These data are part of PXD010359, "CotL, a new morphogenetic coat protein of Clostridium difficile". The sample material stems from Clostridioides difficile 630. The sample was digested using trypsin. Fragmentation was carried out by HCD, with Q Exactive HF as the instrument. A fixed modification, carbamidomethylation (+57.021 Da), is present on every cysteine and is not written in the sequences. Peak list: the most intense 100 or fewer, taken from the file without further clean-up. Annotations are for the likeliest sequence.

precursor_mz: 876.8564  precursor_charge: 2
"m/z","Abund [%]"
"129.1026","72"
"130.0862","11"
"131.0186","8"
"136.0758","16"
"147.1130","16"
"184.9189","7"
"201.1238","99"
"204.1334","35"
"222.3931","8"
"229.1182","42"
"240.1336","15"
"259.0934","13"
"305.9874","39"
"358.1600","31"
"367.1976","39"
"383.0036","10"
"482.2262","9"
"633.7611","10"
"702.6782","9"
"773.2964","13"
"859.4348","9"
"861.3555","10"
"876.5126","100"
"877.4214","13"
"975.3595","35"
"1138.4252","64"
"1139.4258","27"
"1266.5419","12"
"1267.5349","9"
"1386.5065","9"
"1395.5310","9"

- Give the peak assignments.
  - 147.1130: y1+
- 204.1334: y2+
- 367.1976: y3+
- 482.2262: y4+
- 773.2964: y6+
- 975.3595: y8+
- 1138.4252: y9+
- 633.7611: y10++
- 1395.5310: y11+
- 229.1182: b2+
- 358.1600: b3+
- 1386.5065: b11+
- 129.1026: y1-H2O+
- 130.0862: y1-NH3+
- 201.1238: a2+
- 259.0934: int(EE)
- 136.0758: imm. Y
- 1139.4258: y9+ 13C

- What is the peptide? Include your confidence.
  DIEEKYSDCMDYGK
Estimated probability: 99%

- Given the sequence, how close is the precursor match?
  Using the theoretical m/z of 876.8582, one obtains an error of -2.1 ppm.